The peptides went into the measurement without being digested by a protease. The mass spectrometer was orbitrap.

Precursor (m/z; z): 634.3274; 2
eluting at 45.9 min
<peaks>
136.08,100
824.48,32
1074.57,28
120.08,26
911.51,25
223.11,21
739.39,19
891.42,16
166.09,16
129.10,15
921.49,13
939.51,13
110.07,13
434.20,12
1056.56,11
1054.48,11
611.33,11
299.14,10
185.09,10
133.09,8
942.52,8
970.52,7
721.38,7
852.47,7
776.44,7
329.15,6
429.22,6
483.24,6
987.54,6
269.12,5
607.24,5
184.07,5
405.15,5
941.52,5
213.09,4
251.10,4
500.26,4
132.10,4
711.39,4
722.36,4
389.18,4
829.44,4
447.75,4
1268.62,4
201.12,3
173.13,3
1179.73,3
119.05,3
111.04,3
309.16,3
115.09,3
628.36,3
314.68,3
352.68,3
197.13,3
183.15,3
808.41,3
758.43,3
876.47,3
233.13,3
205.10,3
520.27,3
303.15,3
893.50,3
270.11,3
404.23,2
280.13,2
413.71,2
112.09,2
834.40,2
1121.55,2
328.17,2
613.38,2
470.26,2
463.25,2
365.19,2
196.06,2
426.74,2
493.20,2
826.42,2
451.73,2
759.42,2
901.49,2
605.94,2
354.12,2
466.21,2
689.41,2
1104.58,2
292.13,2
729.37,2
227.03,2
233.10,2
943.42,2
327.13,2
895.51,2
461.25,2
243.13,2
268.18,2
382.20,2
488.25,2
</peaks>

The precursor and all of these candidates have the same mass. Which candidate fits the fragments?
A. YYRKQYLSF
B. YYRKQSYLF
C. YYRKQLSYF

Candidate C, YYRKQLSYF. Matched ions (b and y): 8 for A, 9 for B and 12 for C.

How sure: near certain
Matched peaks: 112.09 -> imm R-NH3 | 120.08 -> imm F | 136.08 -> imm Y | 166.09 -> y1 | 299.14 -> a2 | 327.13 -> b2 | 329.15 -> y2 | 426.74 -> b6^2 | 461.25 -> b7-H2O^2 | 466.21 -> b3-NH3 | 470.26 -> b7^2 | 483.24 -> b3 | 611.33 -> b4 | 711.39 -> a5 | 721.38 -> b5-H2O | 722.36 -> b5-NH3 | 739.39 -> b5 | 824.48 -> a6 | 852.47 -> b6 | 911.51 -> a7 | 921.49 -> b7-H2O | 939.51 -> b7 | 941.52 -> y7 | 1104.58 -> y8